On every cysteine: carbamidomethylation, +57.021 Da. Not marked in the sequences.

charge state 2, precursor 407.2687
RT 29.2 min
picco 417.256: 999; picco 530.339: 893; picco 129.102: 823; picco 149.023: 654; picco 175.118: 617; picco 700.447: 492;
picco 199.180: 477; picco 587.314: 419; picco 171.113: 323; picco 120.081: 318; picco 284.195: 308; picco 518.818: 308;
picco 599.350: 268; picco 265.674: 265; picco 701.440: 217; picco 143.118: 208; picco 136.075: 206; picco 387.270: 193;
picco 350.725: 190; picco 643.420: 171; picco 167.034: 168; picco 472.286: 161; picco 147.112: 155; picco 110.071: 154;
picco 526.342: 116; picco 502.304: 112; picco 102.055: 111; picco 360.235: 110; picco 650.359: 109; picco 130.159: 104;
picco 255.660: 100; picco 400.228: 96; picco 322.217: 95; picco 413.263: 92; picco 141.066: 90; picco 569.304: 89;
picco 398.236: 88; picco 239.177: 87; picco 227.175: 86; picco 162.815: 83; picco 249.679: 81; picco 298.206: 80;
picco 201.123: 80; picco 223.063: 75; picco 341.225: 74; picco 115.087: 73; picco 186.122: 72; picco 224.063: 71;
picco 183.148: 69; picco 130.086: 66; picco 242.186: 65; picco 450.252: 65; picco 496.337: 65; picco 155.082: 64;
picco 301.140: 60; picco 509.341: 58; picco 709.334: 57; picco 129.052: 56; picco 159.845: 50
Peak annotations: y1 +R at 175.118, y3 +GK at 360.235, y4 +G at 417.256, y5 +L at 530.339, y5 2+ at 265.674, y6 +L at 643.420, y6 2+ at 322.217, y7 +G at 700.447, y7 2+ at 350.725, b2 +LG at 171.113, b3 +L at 284.195, y4-NH3 at 400.228, a2 at 143.118, int GK at 186.122, int LL-CO at 199.180, int LL at 227.175
Interpretation: LGLLGGKR
Estimated probability: 0.98
Modified residues: none
Monoisotopic mass: 812.5232 Da
Precursor mass error: -0.5 ppm
Explained intensity: 46%
Backbone bonds with an ion: 6 of 7
Measured neutral mass: 812.523 Da

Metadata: The sample material stems from Homo sapiens. Recorded for this sample: treatment: untreated. The protein sample was treated with trypsin for digestion. Setup: Orbitrap Exploris 240, HCD.